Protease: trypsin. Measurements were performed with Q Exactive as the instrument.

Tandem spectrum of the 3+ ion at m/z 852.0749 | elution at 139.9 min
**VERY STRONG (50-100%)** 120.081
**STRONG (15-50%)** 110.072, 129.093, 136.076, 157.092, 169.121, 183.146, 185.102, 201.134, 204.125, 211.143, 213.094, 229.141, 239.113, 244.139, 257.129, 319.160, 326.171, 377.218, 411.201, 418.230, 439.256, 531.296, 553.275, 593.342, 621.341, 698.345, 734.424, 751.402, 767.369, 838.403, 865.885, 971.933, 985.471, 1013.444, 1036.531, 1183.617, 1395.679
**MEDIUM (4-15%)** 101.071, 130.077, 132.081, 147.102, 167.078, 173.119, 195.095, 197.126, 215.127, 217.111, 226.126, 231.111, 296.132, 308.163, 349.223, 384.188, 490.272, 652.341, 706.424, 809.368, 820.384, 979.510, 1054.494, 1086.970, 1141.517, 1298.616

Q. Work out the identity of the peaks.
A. y3 +DGK at 319.160, y4 +V at 418.230, y7 +GYI at 751.402, y9 +DL at 979.510, y10 +G at 1036.531, y12 +DF at 1298.616, y13 +P at 1395.679, y13^2 at 698.345, b2 +TH at 239.113, b5 +SLN at 553.275, b6 +V at 652.341, b7 +D at 767.369, b7^2 at 384.188, b8 +A at 838.403, b9 +F at 985.471, b8-18 at 820.384, b10-18 at 1054.494, b11-18 at 1141.517, Imm-H at 110.072, Imm-F at 120.081, Imm-Y at 136.076

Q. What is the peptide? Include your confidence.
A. THSLNVDAFSSPDFGDLGYIVDGK (99%)

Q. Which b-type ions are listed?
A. b2, b5, b6, b7, b8 and b9.

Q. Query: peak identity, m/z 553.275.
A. The ion at m/z 553.275 is b5, corresponding to the first 5 residues (THSLN), charge 1+.

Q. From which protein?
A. L-asparagine amidohydrolase (APU83_04255, A0A5T0Z5W8), residues 186 to 209; the same sequence is also encoded elsewhere (other genes: 36).

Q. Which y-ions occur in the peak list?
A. y3, y4, y7, y9, y10, y12 and y13.